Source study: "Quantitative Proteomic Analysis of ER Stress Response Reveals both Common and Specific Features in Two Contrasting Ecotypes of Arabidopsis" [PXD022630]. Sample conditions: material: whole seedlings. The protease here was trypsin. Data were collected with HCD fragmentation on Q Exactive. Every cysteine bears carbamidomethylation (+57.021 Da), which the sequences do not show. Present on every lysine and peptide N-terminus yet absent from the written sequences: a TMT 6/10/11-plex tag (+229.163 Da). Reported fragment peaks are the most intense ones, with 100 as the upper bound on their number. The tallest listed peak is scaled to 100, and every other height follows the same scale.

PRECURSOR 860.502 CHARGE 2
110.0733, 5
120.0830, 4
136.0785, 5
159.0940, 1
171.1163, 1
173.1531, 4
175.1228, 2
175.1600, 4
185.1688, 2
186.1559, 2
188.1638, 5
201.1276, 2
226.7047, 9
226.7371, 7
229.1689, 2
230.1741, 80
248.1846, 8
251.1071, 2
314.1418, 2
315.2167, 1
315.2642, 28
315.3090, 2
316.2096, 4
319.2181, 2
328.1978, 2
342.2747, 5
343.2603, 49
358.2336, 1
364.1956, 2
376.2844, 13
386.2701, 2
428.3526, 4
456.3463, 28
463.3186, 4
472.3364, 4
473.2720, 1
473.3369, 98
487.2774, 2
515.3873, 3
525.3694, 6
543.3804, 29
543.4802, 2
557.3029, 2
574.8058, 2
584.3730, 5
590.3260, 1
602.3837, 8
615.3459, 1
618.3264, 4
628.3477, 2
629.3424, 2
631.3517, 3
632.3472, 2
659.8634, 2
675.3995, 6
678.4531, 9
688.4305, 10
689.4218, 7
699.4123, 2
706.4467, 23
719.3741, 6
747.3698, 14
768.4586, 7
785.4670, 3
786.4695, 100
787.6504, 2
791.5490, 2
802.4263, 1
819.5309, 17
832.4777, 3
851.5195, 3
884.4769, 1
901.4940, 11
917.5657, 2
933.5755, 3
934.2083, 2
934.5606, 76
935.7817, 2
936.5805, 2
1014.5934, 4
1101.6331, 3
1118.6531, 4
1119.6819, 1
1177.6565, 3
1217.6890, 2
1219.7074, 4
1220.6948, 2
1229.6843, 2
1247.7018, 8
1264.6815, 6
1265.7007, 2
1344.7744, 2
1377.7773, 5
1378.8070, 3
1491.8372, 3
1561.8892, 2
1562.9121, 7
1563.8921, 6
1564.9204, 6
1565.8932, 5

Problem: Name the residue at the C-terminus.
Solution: Lysine, i.e. K.

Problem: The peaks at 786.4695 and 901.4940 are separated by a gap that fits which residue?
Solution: Delta = 115.0245; match: aspartate (D) (residue mass 115.0269).

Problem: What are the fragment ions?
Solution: Y immonium (136.08), internal-LS (201.13), intact tag (230.17), internal-SY (251.11), internal-PSE (314.14), a_1 (315.26), b_1 (343.26), internal-LSY (364.20), y_1 (376.28), a_2 (428.35), b_2 (456.35), y_2 (473.34), a_3 (515.39), b_3-H2O (525.37), b_3 (543.38), y_3-H2O (584.37), y_3 (602.38), a_4 (678.45), b_4-H2O (688.43), y_4 (689.42), b_4 (706.45), y_5-H2O (768.46), y_5 (786.47), b_5 (819.53), p-H2O++ (851.52), y_6-NH3 (884.48), y_6 (901.49), b_6 (934.56), y_7 (1014.59), b_8 (1118.65), y_8 (1177.66), a_9 (1219.71), a_9 iso1 (1220.69), b_9-H2O (1229.68), b_9 (1247.70), y_9 (1264.68), y_9 iso1 (1265.70), y_10 (1377.78)

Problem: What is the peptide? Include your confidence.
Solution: ILSYLDPSEPK
Est. probability: 0.90
Alternatives: nothing close

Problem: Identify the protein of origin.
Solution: Allene oxide synthase, chloroplastic (CYP74A, Q96242), residues 153 to 163 (not unique: other genes encoding it, 3).

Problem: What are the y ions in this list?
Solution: y1, y2, y3, y4, y5, y6, y7, y8, y9 and y10.